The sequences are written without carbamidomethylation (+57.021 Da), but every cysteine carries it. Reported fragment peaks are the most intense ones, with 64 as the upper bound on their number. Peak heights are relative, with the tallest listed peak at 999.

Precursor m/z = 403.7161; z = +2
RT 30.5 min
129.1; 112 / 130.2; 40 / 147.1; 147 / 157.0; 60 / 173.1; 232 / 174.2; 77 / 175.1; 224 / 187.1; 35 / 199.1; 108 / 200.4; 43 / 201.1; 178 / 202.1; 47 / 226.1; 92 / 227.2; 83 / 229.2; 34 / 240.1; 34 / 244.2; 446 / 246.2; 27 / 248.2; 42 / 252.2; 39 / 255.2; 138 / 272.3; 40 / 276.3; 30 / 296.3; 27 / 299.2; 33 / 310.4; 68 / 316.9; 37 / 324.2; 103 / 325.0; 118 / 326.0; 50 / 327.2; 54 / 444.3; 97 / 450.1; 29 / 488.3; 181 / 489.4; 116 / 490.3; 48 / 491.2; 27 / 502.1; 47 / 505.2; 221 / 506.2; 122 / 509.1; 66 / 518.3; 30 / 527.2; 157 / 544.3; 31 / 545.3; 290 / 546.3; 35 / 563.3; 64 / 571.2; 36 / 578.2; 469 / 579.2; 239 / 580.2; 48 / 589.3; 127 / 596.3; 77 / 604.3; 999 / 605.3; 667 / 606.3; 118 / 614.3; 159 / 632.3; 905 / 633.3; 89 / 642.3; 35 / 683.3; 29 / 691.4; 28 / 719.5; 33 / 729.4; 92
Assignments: y2 +PK at 244.2; y4 +SI at 444.3; y5 +T at 545.3; y6 +S at 632.3; b2 +SS at 175.1; b5 +STS at 450.1; b6 +I at 563.3; y1-H2O at 129.1; y2-H2O at 226.1; y6-H2O at 614.3; b2-H2O at 157.0; b7-H2O at 642.3; y1 or a2 at 147.1; y5 isotope at 546.3; y6 isotope at 633.3
Plausible peptides:
* SSSTSIPK 0.99
Mods: none
Monoisotopic mass: 805.4181 Da
Precursor mass error: -0.6 ppm
Matched intensity: 33%
Bond coverage: 5 of 7
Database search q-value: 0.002
From protein: Peptidase C39-like domain-containing protein (B9G79_13360, A0A1Z3NAL1)
Position in protein: 213-220
Measured neutral mass: 805.418 Da
Residues whose order the peaks leave open: P7-K8

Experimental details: Sample conditions: organism: Bdellovibrio bacteriovorus; material: cells; extract: sucrose gradient top fraction (soluble cytosolic proteins); method: LTQ Orbitrap Velos, CID, 120 min stepped gradient. Proteolysis: trypsin. The fragmentation method was CID. Fragments were measured at unit resolution, so match them within 0.5 m/z.